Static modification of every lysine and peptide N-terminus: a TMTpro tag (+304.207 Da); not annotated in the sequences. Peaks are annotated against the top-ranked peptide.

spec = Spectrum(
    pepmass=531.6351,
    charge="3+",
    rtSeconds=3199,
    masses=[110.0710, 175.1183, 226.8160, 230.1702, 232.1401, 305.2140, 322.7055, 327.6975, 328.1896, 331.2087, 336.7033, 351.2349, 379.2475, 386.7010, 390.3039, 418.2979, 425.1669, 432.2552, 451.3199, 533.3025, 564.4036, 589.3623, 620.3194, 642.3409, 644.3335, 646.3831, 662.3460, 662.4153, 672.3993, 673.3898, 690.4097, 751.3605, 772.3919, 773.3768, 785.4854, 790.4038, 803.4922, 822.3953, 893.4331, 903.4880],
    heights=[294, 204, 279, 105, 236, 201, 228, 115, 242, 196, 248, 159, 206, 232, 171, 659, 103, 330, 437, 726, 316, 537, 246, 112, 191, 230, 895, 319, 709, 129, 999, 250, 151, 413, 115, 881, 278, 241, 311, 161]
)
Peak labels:
y1 +R	175.1183
y2 +G	232.1401
y3 +V	331.2087
y4 +T	432.2552
y5 +T	533.3025
y6 +E	662.3460
y7 +Q	790.4038
y8 +L	903.4880
b1 +I	418.2979
b3 +NG	589.3623
b4 +T	690.4097
b5 +L	803.4922
y6-H2O	644.3335
y7-H2O	772.3919
y7-NH3	773.3768
y7-H2O²⁺	386.7010
b4-H2O	672.3993
b4-NH3	673.3898
b5-H2O	785.4854
a1	390.3039
a4	662.4153
intact tag	305.2140
Best candidate: INGTLQETTVGR
Estimated confidence: 99%
Elemental formula: C61[13C]7H118N18[15N]2O23
Theoretical neutral mass: 1591.8854 Da
Matched intensity: 68%
Bonds covered: 10 of 11
Taxon: Bdellovibrio bacteriovorus
Neutral mass: 1591.883 Da

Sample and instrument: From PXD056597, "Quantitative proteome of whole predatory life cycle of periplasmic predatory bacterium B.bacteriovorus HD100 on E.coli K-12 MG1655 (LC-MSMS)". The biological material was derived from Bdellovibrio bacteriovorus HD100. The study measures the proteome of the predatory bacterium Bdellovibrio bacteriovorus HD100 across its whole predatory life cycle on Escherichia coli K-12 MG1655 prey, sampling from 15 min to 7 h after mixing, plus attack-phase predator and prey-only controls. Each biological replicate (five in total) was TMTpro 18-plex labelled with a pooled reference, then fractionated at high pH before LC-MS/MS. Sample conditions: strain: HD100 and K-12 MG1655; material: cell pellet; genotype: wild type; medium: Ca/HEPES buffer. Proteolysis was carried out with trypsin. MS instrument: Orbitrap Fusion Lumos.